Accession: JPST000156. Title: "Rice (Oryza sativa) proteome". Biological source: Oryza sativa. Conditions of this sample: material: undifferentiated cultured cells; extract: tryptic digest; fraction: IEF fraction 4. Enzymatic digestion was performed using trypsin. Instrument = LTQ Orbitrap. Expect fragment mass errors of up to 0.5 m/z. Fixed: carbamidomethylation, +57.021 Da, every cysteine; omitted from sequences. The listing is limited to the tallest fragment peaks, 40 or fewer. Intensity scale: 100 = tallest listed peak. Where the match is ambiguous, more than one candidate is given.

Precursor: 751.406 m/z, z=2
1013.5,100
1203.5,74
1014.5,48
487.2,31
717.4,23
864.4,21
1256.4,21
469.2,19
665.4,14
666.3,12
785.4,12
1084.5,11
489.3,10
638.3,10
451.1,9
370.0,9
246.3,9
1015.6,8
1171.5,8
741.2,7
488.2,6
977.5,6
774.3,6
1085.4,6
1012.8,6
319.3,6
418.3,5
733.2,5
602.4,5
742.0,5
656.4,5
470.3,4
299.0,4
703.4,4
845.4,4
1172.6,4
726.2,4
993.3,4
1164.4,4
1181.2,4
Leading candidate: LGKPEIFPASTDAR
P(correct): 0.90
Formula: C67H108N18O21; Calculated monoisotopic mass: 1500.7936 Da; Share of listed intensity explained: 29%; Residues whose order the peaks leave open: L1-K3, P4-E5, P8-R14
Peak identities:
b3: 299.0
y9++: 489.3
b6: 638.3
y7: 717.4
b7: 785.4
y8: 864.4
y9: 977.5
y11: 1203.5